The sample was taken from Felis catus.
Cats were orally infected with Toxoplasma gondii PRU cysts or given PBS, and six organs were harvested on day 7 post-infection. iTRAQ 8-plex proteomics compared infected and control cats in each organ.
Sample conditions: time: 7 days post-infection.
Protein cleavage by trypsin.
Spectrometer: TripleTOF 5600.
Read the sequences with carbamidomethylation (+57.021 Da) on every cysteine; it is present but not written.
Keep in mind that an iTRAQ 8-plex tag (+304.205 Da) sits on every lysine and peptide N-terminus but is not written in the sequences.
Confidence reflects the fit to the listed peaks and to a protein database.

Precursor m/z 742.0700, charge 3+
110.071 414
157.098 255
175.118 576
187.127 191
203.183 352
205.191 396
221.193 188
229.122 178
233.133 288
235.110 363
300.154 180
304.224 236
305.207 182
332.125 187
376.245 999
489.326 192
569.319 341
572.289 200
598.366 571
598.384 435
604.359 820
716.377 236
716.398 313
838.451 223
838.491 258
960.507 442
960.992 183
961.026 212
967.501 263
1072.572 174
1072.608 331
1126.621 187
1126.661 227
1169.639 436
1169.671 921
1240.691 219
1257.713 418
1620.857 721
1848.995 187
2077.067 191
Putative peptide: ALDFSEAPSFTRPLVNR - good, 90%
PTMs: only the fixed ones
Molecular formula: C93[13C]7H158N27[15N]O29
Mass error: -3.3 ppm
Matched intensity: 44%
Bonds covered: 7 of 16
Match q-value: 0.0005
Annotated peaks: y1 (175.12) | y5 (598.37) | y11 (1257.71) | y14 (1620.86) | y16 (1849.00) | b1 (376.25) | b2 (489.33) | b3 (604.36) | b5 (838.45) | b6 (967.50) | y7-NH3 (838.49) | y9-NH3 (1072.57) | y10-NH3 (1169.64) | y11-NH3 (1240.69)